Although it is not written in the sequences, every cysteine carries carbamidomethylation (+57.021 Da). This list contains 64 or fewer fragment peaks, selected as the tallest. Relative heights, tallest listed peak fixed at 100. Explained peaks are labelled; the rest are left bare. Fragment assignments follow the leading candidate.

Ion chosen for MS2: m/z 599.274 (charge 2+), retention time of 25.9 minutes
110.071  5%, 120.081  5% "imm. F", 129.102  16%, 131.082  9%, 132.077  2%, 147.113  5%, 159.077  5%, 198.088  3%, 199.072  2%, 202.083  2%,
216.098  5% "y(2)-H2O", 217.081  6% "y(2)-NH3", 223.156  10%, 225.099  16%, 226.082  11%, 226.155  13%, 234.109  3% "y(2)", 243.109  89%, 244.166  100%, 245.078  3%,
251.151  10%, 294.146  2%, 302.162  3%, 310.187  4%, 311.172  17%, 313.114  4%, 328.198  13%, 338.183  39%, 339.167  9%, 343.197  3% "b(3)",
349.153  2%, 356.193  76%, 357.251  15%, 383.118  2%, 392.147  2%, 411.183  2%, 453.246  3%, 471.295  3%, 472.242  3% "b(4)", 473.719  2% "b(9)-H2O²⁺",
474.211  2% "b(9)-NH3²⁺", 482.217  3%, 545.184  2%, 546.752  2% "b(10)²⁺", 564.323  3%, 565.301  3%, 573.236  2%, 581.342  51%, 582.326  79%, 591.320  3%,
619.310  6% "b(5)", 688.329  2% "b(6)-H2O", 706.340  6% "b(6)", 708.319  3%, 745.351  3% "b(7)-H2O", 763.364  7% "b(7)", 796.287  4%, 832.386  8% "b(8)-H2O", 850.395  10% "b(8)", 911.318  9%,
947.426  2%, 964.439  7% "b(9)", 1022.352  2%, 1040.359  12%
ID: KVDEFSGSNQS
Certainty: fairly high
Modified residues: none; Formula: C49H76N14O21; Share of listed intensity explained: 11%; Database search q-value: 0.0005; From protein: Thioredoxin (txnb, Q6DGI6); Position in protein: 87-97; Taxon: Danio rerio; Measured neutral mass: 1196.533 Da; Cleavage: one end was not made by the enzyme; Order not shown by the fragments: K1-D3

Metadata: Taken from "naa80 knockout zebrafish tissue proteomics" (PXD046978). The sample was obtained from Danio rerio. The sample: material: gut; genotype: wild type. Peptides were produced with trypsin as the protease. MS2 spectra: HCD, acquired on Orbitrap Exploris 480.